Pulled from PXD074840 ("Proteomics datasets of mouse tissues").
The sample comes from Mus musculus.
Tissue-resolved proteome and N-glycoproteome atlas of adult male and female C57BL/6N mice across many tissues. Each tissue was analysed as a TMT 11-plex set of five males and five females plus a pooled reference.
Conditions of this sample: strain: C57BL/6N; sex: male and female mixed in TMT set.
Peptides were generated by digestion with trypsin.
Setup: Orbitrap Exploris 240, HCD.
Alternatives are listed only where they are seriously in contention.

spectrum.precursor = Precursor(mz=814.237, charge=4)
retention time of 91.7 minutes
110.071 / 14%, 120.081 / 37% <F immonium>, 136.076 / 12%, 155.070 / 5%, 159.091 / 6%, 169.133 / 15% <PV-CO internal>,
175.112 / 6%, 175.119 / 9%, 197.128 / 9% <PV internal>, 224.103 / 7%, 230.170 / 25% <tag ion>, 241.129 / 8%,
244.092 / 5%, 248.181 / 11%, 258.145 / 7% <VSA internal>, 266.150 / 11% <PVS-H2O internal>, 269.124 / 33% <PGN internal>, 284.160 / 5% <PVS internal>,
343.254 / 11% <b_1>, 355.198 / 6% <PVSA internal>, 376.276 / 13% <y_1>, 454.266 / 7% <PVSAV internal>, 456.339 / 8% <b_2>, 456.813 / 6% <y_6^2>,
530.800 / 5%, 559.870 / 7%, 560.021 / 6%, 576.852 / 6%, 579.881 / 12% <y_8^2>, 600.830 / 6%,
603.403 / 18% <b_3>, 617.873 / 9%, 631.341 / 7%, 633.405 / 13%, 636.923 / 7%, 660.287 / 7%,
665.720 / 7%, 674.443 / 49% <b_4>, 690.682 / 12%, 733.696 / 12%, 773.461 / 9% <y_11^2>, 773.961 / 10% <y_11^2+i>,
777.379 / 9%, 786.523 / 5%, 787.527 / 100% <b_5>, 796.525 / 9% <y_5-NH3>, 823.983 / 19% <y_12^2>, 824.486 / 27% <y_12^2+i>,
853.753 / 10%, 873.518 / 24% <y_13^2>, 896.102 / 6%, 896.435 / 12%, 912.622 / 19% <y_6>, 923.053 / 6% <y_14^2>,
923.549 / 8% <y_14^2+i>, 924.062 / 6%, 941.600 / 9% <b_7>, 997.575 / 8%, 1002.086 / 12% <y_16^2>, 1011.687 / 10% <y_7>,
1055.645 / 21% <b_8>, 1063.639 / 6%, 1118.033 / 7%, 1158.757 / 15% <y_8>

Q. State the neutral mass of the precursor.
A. 3252.919 Da, from (m/z − 1.00728) × 4.

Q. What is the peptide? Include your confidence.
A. (+229.16)-IIFALPGNPVSAVVTC(+57.02)NLFVVPALRK(+229.16) - high

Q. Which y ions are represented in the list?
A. y1, y6, y7, y8, y11, y12, y13, y14 and y16.

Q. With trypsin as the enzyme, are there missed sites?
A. Cleavage did not occur after R25; the total is 1.

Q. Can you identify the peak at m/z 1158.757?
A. m/z 1158.757 corresponds to y_8, i.e. the last 8 residues (FVVPALRK), charge 1+.

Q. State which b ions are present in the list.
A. b1, b2, b3, b4, b5, b7 and b8.